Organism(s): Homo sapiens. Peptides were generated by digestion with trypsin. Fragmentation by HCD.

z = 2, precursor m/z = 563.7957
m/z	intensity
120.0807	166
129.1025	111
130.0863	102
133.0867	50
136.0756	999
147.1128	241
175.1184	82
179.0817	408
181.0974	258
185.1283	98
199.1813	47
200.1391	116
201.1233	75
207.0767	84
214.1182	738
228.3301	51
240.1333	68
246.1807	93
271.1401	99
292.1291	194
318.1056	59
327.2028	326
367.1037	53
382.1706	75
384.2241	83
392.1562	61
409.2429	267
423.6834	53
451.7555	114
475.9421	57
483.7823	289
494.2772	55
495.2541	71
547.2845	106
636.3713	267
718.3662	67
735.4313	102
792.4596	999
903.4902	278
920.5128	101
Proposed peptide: [Carbamyl]-YQGVNLYVK
How sure: 90%
Other possibilities: -
Molecular formula: C52H79N13O15; Precursor error: -4.4 ppm; Share of listed intensity explained: 72%; Bond coverage: 7 of 8; Observed mass: 1125.577 Da; Order not shown by the fragments: N5-L6
Peak labels:
m/z 147.1128: y(1)
m/z 246.1807: y(2)
m/z 409.2429: y(3)
m/z 636.3713: y(5)
m/z 735.4313: y(6)
m/z 792.4596: y(7)
m/z 920.5128: y(8)
m/z 207.0767: b(1)
m/z 392.1562: b(3)
m/z 129.1025: y(1)-H2O
m/z 130.0863: y(1)-NH3
m/z 903.4902: y(8)-NH3
m/z 318.1056: b(2)-NH3
m/z 179.0817: a(1)
m/z 214.1182: internal VN
m/z 271.1401: internal GVN
m/z 327.2028: internal VNL
m/z 384.2241: internal GVNL
m/z 136.0756: imm Y